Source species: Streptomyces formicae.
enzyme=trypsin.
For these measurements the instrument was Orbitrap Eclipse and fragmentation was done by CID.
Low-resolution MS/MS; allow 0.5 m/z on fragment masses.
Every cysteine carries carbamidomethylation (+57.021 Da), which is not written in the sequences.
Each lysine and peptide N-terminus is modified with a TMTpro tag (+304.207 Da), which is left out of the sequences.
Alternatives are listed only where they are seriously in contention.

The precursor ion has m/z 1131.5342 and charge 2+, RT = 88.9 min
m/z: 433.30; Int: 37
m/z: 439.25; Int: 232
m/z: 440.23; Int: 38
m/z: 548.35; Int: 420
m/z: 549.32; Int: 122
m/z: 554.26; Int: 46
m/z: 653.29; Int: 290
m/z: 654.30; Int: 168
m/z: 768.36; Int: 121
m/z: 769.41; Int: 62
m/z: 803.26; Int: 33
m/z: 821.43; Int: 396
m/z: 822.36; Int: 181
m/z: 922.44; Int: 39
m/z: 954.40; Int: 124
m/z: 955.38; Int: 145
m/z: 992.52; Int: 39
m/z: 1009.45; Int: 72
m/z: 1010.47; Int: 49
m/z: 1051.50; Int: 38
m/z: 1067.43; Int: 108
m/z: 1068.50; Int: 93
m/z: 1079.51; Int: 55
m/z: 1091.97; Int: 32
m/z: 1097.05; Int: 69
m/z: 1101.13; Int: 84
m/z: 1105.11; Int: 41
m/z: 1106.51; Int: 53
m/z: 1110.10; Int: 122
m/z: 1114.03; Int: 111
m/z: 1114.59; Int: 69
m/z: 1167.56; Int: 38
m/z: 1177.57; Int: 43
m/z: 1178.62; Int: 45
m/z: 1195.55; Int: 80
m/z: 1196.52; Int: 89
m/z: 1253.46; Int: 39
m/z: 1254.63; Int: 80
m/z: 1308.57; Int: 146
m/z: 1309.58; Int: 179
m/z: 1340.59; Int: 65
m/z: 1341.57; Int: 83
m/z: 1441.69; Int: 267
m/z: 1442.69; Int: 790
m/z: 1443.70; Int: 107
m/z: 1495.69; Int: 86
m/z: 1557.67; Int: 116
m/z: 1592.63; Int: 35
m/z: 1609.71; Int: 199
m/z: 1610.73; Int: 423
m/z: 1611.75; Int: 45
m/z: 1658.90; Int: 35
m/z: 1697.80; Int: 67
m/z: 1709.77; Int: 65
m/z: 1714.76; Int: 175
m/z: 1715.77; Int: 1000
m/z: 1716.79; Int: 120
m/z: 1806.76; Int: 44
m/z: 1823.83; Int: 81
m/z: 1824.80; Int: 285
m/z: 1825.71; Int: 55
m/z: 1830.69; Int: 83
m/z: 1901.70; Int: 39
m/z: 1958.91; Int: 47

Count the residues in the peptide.
Peptide length = 17 residues.

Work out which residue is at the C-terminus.
That is arginine (R).

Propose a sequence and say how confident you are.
{"GADGTDTSWLWDVDYTR": "99%"}

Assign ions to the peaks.
- 433.30: b2
- 439.25: y3
- 440.23: y3 iso1
- 548.35: b3
- 549.32: b3 iso1
- 554.26: y4
- 653.29: y5
- 768.36: y6
- 769.41: y6 iso1
- 803.26: b6-18
- 821.43: b6
- 822.36: b6 iso1
- 922.44: b7
- 954.40: y7
- 1009.45: b8
- 1010.47: b8 iso1
- 1067.43: y8
- 1068.50: y8 iso1
- 1167.56: a9
- 1177.57: b9-18
- 1195.55: b9
- 1253.46: y9
- 1308.57: b10
- 1340.59: y10
- 1441.69: y11
- 1609.71: b12
- 1697.80: y14-17
- 1714.76: y14
- 1806.76: b14-17
- 1823.83: b14
- 1958.91: a15